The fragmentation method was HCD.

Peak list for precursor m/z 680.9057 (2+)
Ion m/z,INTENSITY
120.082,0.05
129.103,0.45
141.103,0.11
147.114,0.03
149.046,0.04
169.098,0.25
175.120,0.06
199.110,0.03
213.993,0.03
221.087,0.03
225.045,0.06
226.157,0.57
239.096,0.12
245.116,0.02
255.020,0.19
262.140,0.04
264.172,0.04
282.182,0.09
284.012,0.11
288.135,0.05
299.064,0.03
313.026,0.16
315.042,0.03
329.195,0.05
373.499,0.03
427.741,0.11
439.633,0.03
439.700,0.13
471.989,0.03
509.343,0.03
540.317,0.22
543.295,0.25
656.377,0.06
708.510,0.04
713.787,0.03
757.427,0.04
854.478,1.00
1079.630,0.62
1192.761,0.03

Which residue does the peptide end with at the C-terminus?
R, arginine.

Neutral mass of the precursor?
(m/z − 1.00728) × 2 = 1359.797 Da.

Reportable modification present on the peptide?
None to report.

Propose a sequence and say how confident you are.
APIPKPTLPSPSR (prob. 0.99)

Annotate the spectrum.
175.120 (y1), 543.295 (y5), 656.377 (y6), 757.427 (y7), 854.478 (y8), 427.741 (y8(2+)), 1079.630 (y10), 540.317 (y10(2+)), 169.098 (b2), 282.182 (b3), 264.172 (b3-18), 141.103 (a2), 199.110 (internal PT), 226.157 (internal PK)

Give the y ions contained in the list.
y1, y5, y6, y7, y8 and y10.